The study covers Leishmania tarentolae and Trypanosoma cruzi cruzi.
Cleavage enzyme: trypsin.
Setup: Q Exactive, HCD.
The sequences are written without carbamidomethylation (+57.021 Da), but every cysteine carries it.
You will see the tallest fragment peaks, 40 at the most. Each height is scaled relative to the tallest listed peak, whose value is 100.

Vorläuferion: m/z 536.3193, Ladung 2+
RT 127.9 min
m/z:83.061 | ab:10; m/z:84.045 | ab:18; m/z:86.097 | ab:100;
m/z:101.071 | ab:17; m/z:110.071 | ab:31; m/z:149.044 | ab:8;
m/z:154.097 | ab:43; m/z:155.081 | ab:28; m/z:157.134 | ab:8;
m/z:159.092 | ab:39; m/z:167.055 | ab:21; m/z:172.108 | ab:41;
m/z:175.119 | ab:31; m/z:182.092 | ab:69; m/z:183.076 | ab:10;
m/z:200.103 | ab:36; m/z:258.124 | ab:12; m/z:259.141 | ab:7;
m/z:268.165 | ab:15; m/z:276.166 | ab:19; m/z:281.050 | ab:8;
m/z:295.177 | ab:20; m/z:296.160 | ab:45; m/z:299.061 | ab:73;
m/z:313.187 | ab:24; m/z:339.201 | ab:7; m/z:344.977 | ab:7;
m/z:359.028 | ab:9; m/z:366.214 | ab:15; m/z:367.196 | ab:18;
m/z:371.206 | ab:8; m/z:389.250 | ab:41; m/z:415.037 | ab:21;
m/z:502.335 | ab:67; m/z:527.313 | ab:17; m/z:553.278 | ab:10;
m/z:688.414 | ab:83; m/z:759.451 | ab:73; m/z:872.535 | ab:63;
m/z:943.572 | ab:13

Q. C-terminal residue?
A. R, that is, arginine.

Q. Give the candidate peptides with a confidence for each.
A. QALAWLLTR
Est. probability: 99%
Could also be: none

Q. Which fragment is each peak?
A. {"84.045": "imm Q-NH3", "86.097": "imm L/I", "101.071": "a1", "159.092": "imm W", "172.108": "a2", "175.119": "y1", "182.092": "b2-H2O", "183.076": "b2-NH3", "200.103": "b2", "258.124": "internal AW", "259.141": "y2-NH3", "276.166": "y2", "295.177": "b3-H2O", "296.160": "b3-NH3", "313.187": "b3", "366.214": "b4-H2O", "367.196": "b4-NH3", "371.206": "internal LAW", "389.250": "y3", "502.335": "y4", "527.313": "precursor-H2O++", "553.278": "b5-NH3", "688.414": "y5", "759.451": "y6", "872.535": "y7", "943.572": "y8"}

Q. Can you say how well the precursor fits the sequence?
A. Against the calculated m/z of 536.3191, the error is +0.4 ppm.

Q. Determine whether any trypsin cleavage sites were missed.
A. The peptide contains none.